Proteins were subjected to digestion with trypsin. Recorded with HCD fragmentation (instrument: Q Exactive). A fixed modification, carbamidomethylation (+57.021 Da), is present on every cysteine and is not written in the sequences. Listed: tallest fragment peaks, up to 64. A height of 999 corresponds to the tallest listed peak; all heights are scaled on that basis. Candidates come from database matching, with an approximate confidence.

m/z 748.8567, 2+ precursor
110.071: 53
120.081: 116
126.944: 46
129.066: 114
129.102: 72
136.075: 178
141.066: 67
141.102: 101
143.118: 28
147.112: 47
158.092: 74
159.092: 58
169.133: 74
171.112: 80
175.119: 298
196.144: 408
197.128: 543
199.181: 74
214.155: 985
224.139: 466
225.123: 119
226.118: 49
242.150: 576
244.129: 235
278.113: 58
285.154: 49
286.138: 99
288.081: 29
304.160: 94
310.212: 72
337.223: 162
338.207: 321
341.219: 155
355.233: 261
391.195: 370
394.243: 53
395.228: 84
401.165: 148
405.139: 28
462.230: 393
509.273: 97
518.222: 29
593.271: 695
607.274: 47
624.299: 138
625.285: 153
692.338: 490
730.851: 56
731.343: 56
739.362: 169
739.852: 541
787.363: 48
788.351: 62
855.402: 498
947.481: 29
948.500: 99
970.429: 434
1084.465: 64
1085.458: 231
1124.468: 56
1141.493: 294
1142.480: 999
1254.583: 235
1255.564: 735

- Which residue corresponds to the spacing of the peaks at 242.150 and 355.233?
  Subtraction gives 113.083, which matches the residue mass of leucine or isoleucine (L/I) (113.084).

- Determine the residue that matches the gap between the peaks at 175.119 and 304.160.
  The gap comes to 129.041. The residue that fits is glutamate (E), residue mass 129.043.

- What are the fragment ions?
  175.119 → y1
304.160 → y2
391.195 → y3
462.230 → y4
593.271 → y5
692.338 → y6
855.402 → y7
970.429 → y8
1085.458 → y9
1142.480 → y10
1255.564 → y11
242.150 → b2
355.233 → b3
158.092 → y1-NH3
1124.468 → y10-H2O
224.139 → b2-H2O
225.123 → b2-NH3
337.223 → b3-H2O
338.207 → b3-NH3
394.243 → b4-H2O
395.228 → b4-NH3
509.273 → b5-H2O
624.299 → b6-H2O
625.285 → b6-NH3
787.363 → b7-H2O
788.351 → b7-NH3
214.155 → a2
739.852 → prec-H2O²⁺
143.118 → int. LG-CO
171.112 → int. LG
286.138 → int. LGN[Deamidated]
288.081 → int. GN[Deamidated]D
401.165 → int. LGN[Deamidated]D
136.075 → Imm-Y

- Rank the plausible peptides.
  QLLGN[Deamidated]DYVMASER 99%

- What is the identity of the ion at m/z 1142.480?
  For m/z 1142.480, the assignment is y10: the last 10 residues (GNDYVMASER), charge 1+.

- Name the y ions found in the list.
  y1, y2, y3, y4, y5, y6, y7, y8, y9, y10 and y11.